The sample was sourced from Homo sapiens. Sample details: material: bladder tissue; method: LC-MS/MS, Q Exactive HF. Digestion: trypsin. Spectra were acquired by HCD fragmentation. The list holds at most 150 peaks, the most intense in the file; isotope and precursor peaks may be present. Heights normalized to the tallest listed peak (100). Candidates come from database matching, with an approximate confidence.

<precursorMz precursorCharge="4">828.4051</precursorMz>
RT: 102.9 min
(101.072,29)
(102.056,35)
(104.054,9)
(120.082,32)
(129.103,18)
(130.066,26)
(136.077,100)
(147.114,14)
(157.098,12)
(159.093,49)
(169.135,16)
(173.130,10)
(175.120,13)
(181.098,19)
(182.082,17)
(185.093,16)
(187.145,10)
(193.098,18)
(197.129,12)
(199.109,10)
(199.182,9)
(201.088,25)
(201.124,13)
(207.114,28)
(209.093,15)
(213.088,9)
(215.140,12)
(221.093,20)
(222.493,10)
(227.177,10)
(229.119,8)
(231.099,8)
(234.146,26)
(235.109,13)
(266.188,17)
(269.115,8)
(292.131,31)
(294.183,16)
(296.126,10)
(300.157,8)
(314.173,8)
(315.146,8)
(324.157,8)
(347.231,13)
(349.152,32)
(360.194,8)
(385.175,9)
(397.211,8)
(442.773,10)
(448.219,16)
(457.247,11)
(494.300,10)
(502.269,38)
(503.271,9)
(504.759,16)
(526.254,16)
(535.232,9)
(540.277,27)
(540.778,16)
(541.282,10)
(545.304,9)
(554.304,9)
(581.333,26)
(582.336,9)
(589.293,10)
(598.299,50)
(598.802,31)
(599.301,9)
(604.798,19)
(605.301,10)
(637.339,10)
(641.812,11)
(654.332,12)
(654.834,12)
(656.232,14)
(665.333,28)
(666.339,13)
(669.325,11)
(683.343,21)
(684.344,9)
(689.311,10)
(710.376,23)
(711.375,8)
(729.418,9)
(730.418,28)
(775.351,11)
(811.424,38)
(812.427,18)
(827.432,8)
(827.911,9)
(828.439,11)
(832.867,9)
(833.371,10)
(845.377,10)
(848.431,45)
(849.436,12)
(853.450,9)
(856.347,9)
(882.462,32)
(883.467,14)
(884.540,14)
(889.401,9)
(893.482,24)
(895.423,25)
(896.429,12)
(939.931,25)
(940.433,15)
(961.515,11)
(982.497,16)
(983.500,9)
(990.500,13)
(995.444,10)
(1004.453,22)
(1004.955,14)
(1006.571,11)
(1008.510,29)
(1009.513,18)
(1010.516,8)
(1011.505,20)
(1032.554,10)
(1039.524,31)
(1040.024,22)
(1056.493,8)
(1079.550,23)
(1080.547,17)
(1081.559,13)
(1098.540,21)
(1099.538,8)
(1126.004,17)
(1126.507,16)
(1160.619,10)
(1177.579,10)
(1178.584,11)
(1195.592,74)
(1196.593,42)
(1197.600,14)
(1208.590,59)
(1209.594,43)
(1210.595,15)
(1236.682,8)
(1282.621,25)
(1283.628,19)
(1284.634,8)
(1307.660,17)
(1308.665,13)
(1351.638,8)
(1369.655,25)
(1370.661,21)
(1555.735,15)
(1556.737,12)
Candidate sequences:
1. EPPPVYPDLAEVVGYQWSSPSEATESFLSK picked at isotope +1 90%
Modified residues: none | Elemental formula: C152H221N33O50 | Bonds covered: 21 of 29
Peak assignments:
136.077  Y immonium
1195.592  y(11)
1208.590  b(11)
598.299  y(11)^2+
159.093  W immonium
1209.594  b(11) 13C
1196.593  y(11) 13C
502.269  b(5)-18
811.424  y(7)
102.056  a(1)
882.462  y(8)
349.152  int(GYQ)
120.082  F immonium
292.131  int(YQ)
598.802  y(11)^2+ 13C
1008.510  b(9)
101.072  Q immonium
207.114  int(SF-28)
665.333  b(6)-18
581.333  y(5)
234.146  y(2)
201.088  int(AE)
1369.655  y(13)
1282.621  y(12)
895.423  b(8)
1079.550  b(10)
710.376  y(6)
1098.540  y(10)
683.343  b(6)
1370.661  y(13) 13C
1011.505  y(9)
221.093  int(GY)
1283.628  y(12) 13C
1009.513  b(9) 13C
193.098  int(GY-28)
812.427  y(7) 13C
129.103  y(1)-18
1080.547  b(10) 13C
1307.660  b(12)
526.254  int(PDLAE)
448.219  int(VGYQ)
169.135  int(PV-28)
294.183  int(PPV)
185.093  int(SP)
209.093  b(2)-18
1555.735  y(14)
1210.595  b(11) 13C2
147.114  y(1)
883.467  y(8) 13C
1197.600  y(11) 13C2
1308.665  b(12) 13C
1081.559  b(10) 13C2
990.500  b(9)-18
235.109  int(SF)
201.124  int(LS)
347.231  y(3)
666.339  b(6)-18 13C
1556.737  y(14) 13C
197.129  int(PV)
896.429  b(8) 13C
157.098  int(VG)
457.247  int(PPVY)
669.325  int(PPVYPD)
641.812  y(12)^2+
1178.584  y(11)-18 13C
589.293  y(11)-18^2+
494.300  y(4)
199.109  a(2)
1177.579  y(11)-18
173.130  int(LS-28)
554.304  int(PPPVY)
684.344  b(6) 13C
582.336  y(5) 13C
213.088  int(PD)
599.301  y(11)^2+ 13C2
503.271  b(5)-18 13C
535.232  int(GYQW)
385.175  int(PSEA)
300.157  int(DLA)
360.194  int(PVY)
324.157  b(3)
229.119  int(DL)
314.173  int(LAE)
711.375  y(6) 13C
1351.638  y(13)-18
1284.634  y(12) 13C2
1010.516  b(9) 13C2
315.146  int(QW)
1099.538  y(10) 13C
397.211  y(7)-18^2+
231.099  int(TE)